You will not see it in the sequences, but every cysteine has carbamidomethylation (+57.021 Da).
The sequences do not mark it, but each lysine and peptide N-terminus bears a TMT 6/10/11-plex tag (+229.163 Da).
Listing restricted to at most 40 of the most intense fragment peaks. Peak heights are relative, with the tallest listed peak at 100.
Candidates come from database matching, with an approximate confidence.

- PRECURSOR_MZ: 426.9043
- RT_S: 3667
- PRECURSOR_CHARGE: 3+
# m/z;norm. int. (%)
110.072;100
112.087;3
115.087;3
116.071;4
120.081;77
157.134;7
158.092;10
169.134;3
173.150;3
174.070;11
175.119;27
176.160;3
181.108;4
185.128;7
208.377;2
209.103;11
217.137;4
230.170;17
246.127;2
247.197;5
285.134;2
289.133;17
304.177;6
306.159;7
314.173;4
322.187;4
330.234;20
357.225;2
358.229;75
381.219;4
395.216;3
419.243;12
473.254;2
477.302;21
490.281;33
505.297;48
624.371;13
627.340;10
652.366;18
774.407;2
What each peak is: 175.119 (y1 +R) | 306.159 (y2 +M) | 419.243 (y3 +I) | 490.281 (y4 +A) | 627.340 (y5 +H) | 314.173 (y5++) | 774.407 (y6 +F) | 358.229 (b1 +Q) | 505.297 (b2 +F) | 652.366 (b3 +F) | 395.216 (b4++ +H) | 158.092 (y1-NH3) | 289.133 (y2-NH3) | 473.254 (y4-NH3) | 330.234 (a1) | 477.302 (a2) | 624.371 (a3) | 157.134 (int(AI-CO)) | 181.108 (int(HA-CO)) | 185.128 (int(AI)) | 209.103 (int(HA)) | 285.134 (int(FH)) | 322.187 (int(HAI)) | 110.072 (imm. H) | 112.087 (imm. R-NH3) | 120.081 (imm. F) | 230.170 (cleaved tag)
Peptide: QFFHAIMR
Match probability: 99%
Elemental formula: C57[13C]4H92N15[15N]O12S
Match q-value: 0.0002
Protein match: ATP-dependent translocase ABCB1 (ABCB1, P08183)
Protein's organism: Homo sapiens
Neutral mass: 1277.691 Da
Residues the ladder does not order: none

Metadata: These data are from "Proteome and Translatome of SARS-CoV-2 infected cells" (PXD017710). The specimen is from Homo sapiens. The protein sample was treated with trypsin for digestion. Spectra were acquired by HCD fragmentation; the instrument was Q Exactive HF.